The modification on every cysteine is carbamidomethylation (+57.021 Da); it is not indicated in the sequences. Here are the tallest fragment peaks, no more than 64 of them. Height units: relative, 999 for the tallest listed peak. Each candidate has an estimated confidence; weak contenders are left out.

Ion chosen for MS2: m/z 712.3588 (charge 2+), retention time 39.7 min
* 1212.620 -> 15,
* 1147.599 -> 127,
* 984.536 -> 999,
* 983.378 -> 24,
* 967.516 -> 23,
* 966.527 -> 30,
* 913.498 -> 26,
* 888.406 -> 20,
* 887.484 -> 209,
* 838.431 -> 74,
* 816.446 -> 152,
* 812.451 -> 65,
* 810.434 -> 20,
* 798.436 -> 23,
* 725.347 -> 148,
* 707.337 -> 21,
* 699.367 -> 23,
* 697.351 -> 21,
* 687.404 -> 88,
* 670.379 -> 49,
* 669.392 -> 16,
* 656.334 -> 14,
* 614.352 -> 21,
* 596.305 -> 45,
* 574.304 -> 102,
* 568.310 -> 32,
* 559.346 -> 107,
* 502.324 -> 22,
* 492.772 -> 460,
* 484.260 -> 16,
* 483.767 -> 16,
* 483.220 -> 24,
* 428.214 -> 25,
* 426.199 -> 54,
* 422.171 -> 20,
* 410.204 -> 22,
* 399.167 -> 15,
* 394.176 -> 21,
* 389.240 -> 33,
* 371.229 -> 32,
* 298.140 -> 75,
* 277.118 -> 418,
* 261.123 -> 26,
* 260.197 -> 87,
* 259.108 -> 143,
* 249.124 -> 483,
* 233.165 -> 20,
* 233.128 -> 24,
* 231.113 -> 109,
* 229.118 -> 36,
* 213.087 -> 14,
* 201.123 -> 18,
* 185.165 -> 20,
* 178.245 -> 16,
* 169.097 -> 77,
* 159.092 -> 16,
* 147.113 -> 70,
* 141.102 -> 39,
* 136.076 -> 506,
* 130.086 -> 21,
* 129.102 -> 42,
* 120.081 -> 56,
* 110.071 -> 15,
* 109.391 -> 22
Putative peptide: EFYPAEQGLELK
Conf.: firm, 99%
Modified residues: none
Error: -0.0 ppm
Intensity explained: 85%
Fragment ions:
984.536  y9
136.076  Imm-Y
249.124  a2
492.772  y9²⁺
277.118  b2
887.484  y8
816.446  y7
259.108  b2-H2O
1147.599  y10
559.346  y5
574.304  y10²⁺
687.404  y6
260.197  y2
169.097  internal PA
298.140  internal PAE
147.113  y1
120.081  Imm-F
426.199  internal PAEQ
670.379  y6-NH3
596.305  internal PAEQGL
129.102  y1-H2O
141.102  internal PA-CO
389.240  y3
371.229  y3-H2O
966.527  y9-H2O
261.123  internal YP
428.214  internal EQGL
483.220  internal PAEQG
233.128  internal YP-CO
798.436  y7-H2O
967.516  y9-NH3
502.324  y4
130.086  y1-NH3
422.171  b3-H2O
669.392  y6-H2O
484.260  y9-NH3²⁺
483.767  y9-H2O²⁺

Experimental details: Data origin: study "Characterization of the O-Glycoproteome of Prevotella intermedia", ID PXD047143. The sample material stems from Prevotella intermedia ATCC 25611 = DSM 20706. Experimental condition: strain: ATCC 25611. Proteolytic enzyme: trypsin. The instrument was Orbitrap Fusion Lumos, and the fragmentation method was HCD.